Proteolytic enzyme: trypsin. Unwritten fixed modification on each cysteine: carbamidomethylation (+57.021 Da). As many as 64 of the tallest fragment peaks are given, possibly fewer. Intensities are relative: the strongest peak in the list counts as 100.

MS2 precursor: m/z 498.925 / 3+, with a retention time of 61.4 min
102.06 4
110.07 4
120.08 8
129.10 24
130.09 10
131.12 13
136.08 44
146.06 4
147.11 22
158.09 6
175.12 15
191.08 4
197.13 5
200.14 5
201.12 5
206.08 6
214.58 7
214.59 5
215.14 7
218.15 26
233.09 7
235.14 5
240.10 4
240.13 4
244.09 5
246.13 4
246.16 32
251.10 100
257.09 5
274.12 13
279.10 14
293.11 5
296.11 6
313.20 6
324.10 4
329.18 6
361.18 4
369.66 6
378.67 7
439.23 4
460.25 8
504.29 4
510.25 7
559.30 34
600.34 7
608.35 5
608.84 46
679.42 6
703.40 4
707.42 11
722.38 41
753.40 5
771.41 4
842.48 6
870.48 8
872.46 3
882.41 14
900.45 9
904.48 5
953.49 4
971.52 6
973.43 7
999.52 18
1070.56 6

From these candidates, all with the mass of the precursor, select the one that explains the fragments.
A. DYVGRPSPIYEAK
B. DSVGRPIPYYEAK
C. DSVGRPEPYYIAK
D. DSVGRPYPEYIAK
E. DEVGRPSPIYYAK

Answer: A, DYVGRPSPIYEAK. Matched fragment ions of the b and y series: 7 for A, 3 for B, 3 for C, 2 for D and 3 for E.

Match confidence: 0.99
Assigned peaks:
ion	m/z
y(1) +K	147.11
y(2) +A	218.15
y(4) +YE	510.25
y(8)	904.48
y(10) 2+ +GR	559.30
y(11) 2+ +V	608.84
b(2) +DY	279.10
y(1)-H2O	129.10
y(1)-NH3	130.09
y(2)-H2O	200.14
y(2)-NH3	201.12
y(3)-H2O	329.18
a(2)	251.10
int YE	293.11
int VGR	313.20
imm(E)	102.06
imm(Y)	136.08